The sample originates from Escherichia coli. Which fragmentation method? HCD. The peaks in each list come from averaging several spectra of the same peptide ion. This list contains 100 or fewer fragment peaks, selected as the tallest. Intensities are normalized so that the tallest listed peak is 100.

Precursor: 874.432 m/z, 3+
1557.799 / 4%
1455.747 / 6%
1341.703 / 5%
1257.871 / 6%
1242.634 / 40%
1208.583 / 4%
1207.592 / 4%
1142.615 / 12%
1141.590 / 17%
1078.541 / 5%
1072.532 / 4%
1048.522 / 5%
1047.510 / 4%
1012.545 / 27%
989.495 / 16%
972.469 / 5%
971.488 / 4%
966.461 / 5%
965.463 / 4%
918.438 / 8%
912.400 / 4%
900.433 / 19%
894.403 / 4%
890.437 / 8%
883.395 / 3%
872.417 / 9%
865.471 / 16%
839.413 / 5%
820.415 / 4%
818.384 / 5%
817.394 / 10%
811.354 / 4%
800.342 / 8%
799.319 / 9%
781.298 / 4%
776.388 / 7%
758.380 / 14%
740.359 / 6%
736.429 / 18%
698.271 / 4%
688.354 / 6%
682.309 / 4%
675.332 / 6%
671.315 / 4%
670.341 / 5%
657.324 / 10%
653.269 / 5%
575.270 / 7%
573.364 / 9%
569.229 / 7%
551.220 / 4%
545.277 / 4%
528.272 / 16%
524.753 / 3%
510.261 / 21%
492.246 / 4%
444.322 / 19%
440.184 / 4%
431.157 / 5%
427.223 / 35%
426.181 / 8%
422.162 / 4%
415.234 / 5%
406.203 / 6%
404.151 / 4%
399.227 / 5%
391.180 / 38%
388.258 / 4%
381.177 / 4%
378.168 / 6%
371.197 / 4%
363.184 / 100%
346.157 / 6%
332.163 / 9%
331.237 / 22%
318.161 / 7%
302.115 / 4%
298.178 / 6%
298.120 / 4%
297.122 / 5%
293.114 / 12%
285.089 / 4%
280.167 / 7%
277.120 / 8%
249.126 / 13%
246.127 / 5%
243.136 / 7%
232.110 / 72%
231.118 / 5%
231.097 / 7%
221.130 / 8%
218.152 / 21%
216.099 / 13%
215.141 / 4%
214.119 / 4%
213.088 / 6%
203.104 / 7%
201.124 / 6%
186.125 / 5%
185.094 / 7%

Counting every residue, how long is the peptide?
Length: 21 residues.

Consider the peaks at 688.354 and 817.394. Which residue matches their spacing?
With a residue mass of 129.043, glutamate (E) matches the gap of 129.040.

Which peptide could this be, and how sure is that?
[Carbamidomethyl]-FWPSLETFTNVTEFEYEILAK 99%

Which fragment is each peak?
ion	m/z
internal-PS	185.09
internal-NV-CO	186.13
y(2)-NH3	201.12
internal-ET-CO	203.10
internal-ET-H2O	213.09
internal-NV	214.12
internal-LE-CO	215.14
internal-TN	216.10
y(2)	218.15
internal-TF-CO	221.13
internal-ET	231.10
internal-TF-H2O	231.12
internal-LE	243.14
internal-TF	249.13
internal-EF	277.12
internal-PSL-H2O	280.17
internal-EY	293.11
internal-PSL	298.18
y(3)	331.24
a(2)	363.18
internal-ETF	378.17
b(2)	391.18
internal-EYE-H2O	404.15
internal-YEI	406.20
internal-EYE	422.16
internal-PSLE	427.22
internal-FEY	440.18
y(4)	444.32
internal-PSLET	528.27
internal-EFEY	569.23
y(5)	573.36
b(4)	575.27
b(5)-H2O	670.34
internal-PSLETF	675.33
b(5)	688.35
y(6)	736.43
b(6)	817.39
b(6) isotope	818.38
y(7)	865.47
a(7)	890.44
b(7)-H2O	900.43
b(7)	918.44
y(8)	1012.55
b(8)-H2O	1047.51
b(8)-H2O isotope	1048.52
y(9)	1141.59
y(10)	1242.63
y(11)	1341.70
y(12)	1455.75

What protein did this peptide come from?
DNA gyrase subunit B (gyrB, P0AES6), residues 169 to 189.